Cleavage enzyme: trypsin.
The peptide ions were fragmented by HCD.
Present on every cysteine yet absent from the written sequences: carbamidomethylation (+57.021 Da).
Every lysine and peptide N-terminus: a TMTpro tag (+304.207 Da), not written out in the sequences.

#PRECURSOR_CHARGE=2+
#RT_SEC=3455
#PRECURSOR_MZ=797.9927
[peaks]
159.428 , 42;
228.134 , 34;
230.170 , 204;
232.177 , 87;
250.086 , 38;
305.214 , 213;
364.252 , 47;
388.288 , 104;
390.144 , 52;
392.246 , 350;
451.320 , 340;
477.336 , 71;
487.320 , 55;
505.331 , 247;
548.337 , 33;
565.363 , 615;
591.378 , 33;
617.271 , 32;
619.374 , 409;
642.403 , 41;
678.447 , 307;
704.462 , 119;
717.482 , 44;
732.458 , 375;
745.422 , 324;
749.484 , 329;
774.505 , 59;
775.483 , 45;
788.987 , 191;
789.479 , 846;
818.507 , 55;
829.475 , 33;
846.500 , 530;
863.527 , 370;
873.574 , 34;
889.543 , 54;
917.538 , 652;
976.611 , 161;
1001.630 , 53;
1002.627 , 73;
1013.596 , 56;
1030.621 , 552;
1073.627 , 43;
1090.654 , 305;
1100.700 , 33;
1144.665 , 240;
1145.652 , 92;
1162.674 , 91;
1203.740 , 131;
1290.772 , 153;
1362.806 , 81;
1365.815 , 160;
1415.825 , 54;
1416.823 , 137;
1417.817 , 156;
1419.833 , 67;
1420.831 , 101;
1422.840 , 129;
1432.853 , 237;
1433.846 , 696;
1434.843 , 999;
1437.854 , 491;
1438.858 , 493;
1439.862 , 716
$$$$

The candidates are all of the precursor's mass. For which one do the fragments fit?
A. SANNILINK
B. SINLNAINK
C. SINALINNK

The answer is SINLNAINK, option B.

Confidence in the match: high, 99%
Peak assignments: y1 at 451.320; y2 at 565.363; y3 at 678.447; y4 at 749.484; y5 at 863.527; y6 at 976.611; y7 at 1090.654; y8 at 1203.740; b1 at 392.246; b2 at 505.331; b3 at 619.374; b4 at 732.458; b5 at 846.500; b6 at 917.538; b7 at 1030.621; b8 at 1144.665; y2-17 at 548.337; y7-17 at 1073.627; b2-18 at 487.320; b5-17 at 829.475; b7-17 at 1013.596; a1 at 364.252; a2 at 477.336; a3 at 591.378; a4 at 704.462; a5 at 818.507; a6 at 889.543; a7 at 1002.627; prec-18^2 at 788.987; prec-17^2 at 789.479; int(IN) at 228.134; cleaved tag at 305.214